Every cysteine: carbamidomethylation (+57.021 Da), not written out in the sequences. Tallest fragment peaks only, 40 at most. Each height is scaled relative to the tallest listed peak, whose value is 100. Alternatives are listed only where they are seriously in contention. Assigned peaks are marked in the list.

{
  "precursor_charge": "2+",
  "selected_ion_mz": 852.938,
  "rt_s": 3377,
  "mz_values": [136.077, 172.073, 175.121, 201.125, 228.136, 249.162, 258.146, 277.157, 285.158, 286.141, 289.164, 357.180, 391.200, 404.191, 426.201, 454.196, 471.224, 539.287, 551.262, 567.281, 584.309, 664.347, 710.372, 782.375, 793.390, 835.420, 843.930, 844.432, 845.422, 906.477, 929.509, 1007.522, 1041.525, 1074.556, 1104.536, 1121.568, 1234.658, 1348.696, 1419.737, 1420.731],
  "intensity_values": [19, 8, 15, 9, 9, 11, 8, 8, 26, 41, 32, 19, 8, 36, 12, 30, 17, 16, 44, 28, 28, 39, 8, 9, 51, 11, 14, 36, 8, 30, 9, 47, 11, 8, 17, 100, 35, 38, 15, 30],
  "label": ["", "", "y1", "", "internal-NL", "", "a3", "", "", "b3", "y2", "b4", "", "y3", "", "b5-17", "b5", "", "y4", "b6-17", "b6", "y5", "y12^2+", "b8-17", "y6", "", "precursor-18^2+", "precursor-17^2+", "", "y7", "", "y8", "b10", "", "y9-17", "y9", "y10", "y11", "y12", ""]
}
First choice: N(+0.98)GLANLNTLELFDNR (0.99)
Modifications: deamidation on N1
Elemental formula: C73H117N21O26
Monoisotopic mass: 1703.8479 Da
Explained intensity: 80%
Source protein: Leucine-rich repeat-containing protein 4C (LRRC4C, Q9HCJ2)
Position in protein: 121-135
Order not fixed by the main ion series: N1-L3

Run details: Material from Homo sapiens was analysed. The experiment used HCD for fragmentation.